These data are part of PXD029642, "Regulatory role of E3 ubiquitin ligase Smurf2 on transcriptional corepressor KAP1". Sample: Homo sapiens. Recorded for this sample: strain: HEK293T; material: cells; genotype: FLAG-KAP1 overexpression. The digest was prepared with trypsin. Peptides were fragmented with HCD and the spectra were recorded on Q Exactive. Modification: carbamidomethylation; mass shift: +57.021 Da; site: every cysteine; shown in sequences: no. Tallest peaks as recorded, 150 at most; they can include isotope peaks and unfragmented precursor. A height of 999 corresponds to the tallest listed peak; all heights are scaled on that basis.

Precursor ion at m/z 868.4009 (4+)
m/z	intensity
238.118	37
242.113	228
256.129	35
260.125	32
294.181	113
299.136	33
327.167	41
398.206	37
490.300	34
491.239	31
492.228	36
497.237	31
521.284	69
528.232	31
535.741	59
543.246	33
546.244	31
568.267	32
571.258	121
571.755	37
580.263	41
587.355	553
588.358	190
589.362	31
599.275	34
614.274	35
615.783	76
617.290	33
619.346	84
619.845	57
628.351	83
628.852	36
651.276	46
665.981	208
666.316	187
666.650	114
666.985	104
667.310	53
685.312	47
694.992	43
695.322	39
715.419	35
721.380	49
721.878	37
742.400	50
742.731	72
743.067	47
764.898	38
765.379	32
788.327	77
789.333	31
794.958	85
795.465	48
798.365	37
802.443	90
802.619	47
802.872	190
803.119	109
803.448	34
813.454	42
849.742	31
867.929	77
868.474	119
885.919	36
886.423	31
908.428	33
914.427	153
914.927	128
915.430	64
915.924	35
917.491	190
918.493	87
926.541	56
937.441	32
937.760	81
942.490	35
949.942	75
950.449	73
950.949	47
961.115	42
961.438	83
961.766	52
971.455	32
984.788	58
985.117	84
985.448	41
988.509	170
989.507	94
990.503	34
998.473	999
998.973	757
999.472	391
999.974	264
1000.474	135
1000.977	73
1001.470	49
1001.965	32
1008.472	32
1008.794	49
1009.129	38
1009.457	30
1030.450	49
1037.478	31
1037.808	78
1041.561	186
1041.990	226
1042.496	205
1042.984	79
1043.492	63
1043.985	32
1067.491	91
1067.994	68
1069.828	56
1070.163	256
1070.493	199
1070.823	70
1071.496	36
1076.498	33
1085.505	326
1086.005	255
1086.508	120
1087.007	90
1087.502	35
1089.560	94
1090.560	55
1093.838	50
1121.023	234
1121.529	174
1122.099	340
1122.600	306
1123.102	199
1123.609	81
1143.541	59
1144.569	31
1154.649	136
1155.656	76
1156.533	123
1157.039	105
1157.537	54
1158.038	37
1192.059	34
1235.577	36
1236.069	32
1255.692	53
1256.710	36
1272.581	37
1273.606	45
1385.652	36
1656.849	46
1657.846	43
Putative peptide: STAPS[Formyl]AAASASASAAASSPAGGGAEALELLEHCGVCR
Chance of being right: 0.60
Other possibilities: S[Formyl]TAPSAAASASASAAASSPAGGGAEALELLEHCGVCR, 0.05; ST[Formyl]APSAAASASASAAASSPAGGGAEALELLEHCGVCR, 0.05
Observed mass: 3469.574 Da
Fragment annotation, taking the likeliest candidate: y19++ at 998.473; y19++ 13C at 998.973; y19++ 13C2 at 999.472; y21++ at 1085.505; y19++ 13C3 at 999.974; y21++ 13C at 1086.005; y22++ at 1121.023; b3-H2O at 242.113; y20++ at 1041.990; y19+++ at 665.981; y20++ 13C at 1042.496; y19+++ 13C at 666.316; y22++ 13C at 1121.529; y17++ at 914.427; y17++ 13C at 914.927; y23++ at 1156.533; y21++ 13C2 at 1086.508; y19+++ 13C2 at 666.650; y23++ 13C at 1157.039; y19+++ 13C3 at 666.985; y21++ 13C3 at 1087.007; y6 at 788.327; y18++ at 949.942; y18++ 13C at 950.449; y17++ 13C2 at 915.430; y9 at 1143.541; p+++ at 1157.537; b8-H2O at 667.310; y8 at 1030.450; y18++ 13C2 at 950.949; b8 at 685.312; y5 at 651.276; y20+++ at 694.992; y20+++ 13C at 695.322; internal SPA-H2O at 238.118; y10 at 1272.581; y25++ at 1235.577; y16++ at 885.919; y11 at 1385.652; y17++ 13C3 at 915.924; internal SPA at 256.129; b7 at 614.274; y24++ at 1192.059; y21-H2O++ at 1076.498; b6 at 543.246; b3 at 260.125; y25++ 13C at 1236.069; y6 13C at 789.333; y16++ 13C at 886.423; y4 at 491.239